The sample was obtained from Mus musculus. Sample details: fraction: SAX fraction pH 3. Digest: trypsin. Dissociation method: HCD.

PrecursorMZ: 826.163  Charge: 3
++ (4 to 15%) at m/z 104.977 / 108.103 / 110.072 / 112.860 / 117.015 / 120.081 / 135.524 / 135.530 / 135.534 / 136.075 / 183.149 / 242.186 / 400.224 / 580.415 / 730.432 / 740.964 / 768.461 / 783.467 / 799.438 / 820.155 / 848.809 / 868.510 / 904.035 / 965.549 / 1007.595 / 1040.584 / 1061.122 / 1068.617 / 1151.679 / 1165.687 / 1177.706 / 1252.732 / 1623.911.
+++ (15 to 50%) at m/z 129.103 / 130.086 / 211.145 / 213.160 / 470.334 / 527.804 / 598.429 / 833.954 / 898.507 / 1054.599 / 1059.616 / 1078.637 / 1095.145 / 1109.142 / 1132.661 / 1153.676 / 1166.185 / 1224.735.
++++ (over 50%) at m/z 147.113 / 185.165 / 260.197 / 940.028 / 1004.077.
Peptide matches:
1. VISSANRAVVGVVAGGGRIDKPILK	very likely, 90%
Monoisotopic mass: 2475.4649 Da
Intensity explained: 73%
Cleavages seen: 10 of 24
Protein match: Large ribosomal subunit protein uL2 (Rpl8, P62918)
Organism: Mus musculus
Observed mass: 2475.467 Da
Peak annotations:
  147.113 y1
  260.197 y2
  470.334 y4
  598.429 y5
  1224.735 y12
  1132.661 y23++
  213.160 b2
  799.438 b8
  400.224 b8++
  898.507 b9
  1054.599 b11
  527.804 b11++
  1153.676 b12
  1252.732 b13
  940.028 b20++
  1004.077 b21++
  1109.142 b23++
  1165.687 b24++
  129.103 y1-H2O
  130.086 y1-NH3
  242.186 y2-H2O
  185.165 a2
  820.155 p-H2O+++
  183.149 int PI-CO
  211.145 int PI
  1166.185 b24++ iso1